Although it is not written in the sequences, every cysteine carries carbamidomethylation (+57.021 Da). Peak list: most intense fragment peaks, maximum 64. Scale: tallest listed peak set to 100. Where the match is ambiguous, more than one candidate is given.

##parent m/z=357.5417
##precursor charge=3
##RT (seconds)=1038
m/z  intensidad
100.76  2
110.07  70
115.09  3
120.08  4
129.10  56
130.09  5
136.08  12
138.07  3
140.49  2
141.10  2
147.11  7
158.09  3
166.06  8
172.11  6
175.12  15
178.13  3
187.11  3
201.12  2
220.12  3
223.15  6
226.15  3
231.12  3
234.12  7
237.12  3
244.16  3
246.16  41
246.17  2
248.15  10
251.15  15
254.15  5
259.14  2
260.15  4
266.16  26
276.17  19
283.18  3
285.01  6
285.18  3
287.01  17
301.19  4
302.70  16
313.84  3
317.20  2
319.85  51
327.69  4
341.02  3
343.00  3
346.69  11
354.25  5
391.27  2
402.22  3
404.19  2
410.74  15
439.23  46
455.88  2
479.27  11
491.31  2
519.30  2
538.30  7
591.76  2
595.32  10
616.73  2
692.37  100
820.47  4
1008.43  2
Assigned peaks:
  175.12 y1
  276.17 y2
  439.23 y3
  220.12 y3++
  538.30 y4
  595.32 y5
  692.37 y6
  346.69 y6++
  820.47 y7
  410.74 y7++
  479.27 y8++
  319.85 y8+++
  251.15 b2
  158.09 y1-NH3
  259.14 y2-NH3
  402.22 y7-NH3++
  223.15 a2
  226.15 KP internal
  254.15 PGV internal
  266.16 HK internal
  283.18 KPG internal
  110.07 imm. H
  136.08 imm. Y
Leading candidate: LHKPGVYTR, 99%
Elemental formula: C49H79N15O12; Protein's organism: Homo sapiens; Measured neutral mass: 1069.603 Da

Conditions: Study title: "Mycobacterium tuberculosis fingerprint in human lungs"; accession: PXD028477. Organisms in this study: Homo sapiens and Mycobacterium tuberculosis H37Rv. Sample details: material: exhaled breath condensate; extract: total protein, trypsin digest. Proteins were cut into peptides with trypsin. Recorded on Q Exactive HF-X.